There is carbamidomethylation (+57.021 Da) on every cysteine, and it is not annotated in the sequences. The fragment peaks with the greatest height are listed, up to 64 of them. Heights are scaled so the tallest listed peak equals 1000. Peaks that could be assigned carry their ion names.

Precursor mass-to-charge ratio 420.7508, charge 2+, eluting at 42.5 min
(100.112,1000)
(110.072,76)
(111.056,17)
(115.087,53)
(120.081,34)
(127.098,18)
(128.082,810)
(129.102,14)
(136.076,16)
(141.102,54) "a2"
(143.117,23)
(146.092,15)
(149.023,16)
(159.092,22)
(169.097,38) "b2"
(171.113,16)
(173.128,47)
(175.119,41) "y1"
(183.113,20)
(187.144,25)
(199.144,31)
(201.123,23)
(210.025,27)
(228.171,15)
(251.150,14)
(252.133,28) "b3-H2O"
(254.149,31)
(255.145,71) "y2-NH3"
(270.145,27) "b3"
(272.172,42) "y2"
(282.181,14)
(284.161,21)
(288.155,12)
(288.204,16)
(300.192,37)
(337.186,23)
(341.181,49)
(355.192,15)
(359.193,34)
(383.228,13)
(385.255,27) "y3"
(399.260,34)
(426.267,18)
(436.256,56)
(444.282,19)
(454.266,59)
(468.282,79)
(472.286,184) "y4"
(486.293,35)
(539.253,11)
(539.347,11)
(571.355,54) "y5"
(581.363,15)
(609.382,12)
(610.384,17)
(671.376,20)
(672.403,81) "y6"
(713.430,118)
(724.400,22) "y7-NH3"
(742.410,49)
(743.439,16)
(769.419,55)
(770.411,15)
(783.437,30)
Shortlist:
1. VS(-h2o)TVSLPR | fairly confident, 85%
Mods: dehydration on S2
Theoretical neutral mass: 839.4865 Da
Precursor error: +0.6 ppm
Intensity explained: 17%
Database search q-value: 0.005
Order not shown by the fragments: V1-S2

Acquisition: The study's record names Mus musculus and Rattus norvegicus. The proteins were cleaved with trypsin.